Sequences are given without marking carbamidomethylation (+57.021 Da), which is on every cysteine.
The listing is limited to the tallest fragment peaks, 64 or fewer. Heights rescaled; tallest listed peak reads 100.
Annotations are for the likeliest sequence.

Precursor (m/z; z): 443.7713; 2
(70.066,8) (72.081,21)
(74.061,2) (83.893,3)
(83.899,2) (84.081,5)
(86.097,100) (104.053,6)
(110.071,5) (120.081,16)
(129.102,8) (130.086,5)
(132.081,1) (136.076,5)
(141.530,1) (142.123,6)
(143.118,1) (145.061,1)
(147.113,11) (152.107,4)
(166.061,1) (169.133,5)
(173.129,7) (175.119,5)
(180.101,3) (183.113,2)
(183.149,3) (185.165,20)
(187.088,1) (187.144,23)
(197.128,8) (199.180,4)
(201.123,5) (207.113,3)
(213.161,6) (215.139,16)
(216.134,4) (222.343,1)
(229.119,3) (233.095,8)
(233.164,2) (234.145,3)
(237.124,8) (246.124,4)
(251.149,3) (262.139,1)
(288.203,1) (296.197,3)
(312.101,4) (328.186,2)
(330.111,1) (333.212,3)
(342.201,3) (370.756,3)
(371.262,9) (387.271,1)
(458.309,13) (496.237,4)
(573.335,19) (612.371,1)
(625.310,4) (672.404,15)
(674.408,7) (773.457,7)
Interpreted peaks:
72.081: immonium V
74.061: immonium T
86.097: immonium L/I
173.129: int. TV-CO
175.119: y1+
183.113: int. TV-H2O
185.165: int. VL-CO
187.144: a2+
197.128: b2-H2O+
201.123: int. TV
213.161: int. VL
215.139: b2+
288.203: y2+
296.197: b3-H2O+
387.271: y3+
458.309: y4+
573.335: y5+
672.404: y6+
773.457: y7+
ID: LTVDAVLR (99%)
Modifications: none
Molecular formula: C39H71N11O12
Error: -0.4 ppm
Bonds covered: 7 of 7
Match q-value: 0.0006
Protein: T-complex protein 1 subunit beta (PSYICH_LOCUS1455, A0A9P0G3Q7)
Measured neutral mass: 885.528 Da
Residues the ladder does not order: none

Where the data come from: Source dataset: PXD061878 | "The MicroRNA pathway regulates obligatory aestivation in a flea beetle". Sample from Psylliodes chrysocephalus. Sample details: material: whole body, adult females (pool of 4). Digest: trypsin. MS/MS on Q Exactive, fragmentation by HCD.